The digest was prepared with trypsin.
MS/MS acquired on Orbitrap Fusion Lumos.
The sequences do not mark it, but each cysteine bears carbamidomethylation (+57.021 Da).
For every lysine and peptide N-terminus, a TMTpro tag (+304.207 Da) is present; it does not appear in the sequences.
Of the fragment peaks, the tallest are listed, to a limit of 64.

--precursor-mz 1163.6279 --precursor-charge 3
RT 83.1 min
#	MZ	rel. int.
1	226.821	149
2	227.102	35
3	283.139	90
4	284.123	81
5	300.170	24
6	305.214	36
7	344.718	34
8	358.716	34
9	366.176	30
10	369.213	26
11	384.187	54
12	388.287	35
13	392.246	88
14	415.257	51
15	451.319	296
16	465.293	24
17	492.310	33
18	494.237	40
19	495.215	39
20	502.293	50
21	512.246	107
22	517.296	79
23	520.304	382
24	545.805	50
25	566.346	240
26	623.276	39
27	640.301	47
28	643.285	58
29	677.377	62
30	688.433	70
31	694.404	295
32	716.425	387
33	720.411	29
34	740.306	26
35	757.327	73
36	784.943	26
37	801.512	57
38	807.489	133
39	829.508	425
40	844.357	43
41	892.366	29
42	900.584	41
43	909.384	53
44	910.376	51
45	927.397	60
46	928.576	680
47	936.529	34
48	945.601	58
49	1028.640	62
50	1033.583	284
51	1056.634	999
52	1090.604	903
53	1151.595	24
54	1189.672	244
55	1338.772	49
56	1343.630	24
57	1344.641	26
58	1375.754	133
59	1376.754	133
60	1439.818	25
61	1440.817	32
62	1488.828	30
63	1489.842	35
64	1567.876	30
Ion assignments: y1 451.319; y2 566.346; y3 694.404; y4 807.489; y5 936.529; y6 1033.583; y6^2 517.296; y7 1090.604; y7^2 545.805; y8 1189.672; y9 1375.754; y10 1488.828; b1 392.246; b2 520.304; b4 716.425; b5 829.508; b6 928.576; b7 1056.634; b10 1338.772; b11 1439.818; b13 1567.876; y3-NH3 677.377; b2-H2O 502.293; a2 492.310; a4 688.433; a5 801.512; a6 900.584; a7 1028.640; int PE 227.102; int QPG 283.139; int GPE 284.123; int LW 300.170; int PGQT 384.187; int PGQTGA 512.246; cleaved tag 305.214; y9+i 1376.754; b11+i 1440.817; y10+i 1489.842
Putative peptide: SQPVLVQPGQTGAMNSTLWVGPEIQDK (confidence 99%)
Modified residues: only the fixed ones
Formula: C142[13C]14H252N36[15N]4O47S
Theoretical neutral mass: 3487.8630 Da
Explained intensity: 86%
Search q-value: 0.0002
Stretches of unproven order: P3-V4, P8-Q10, G12-A13, M14-T17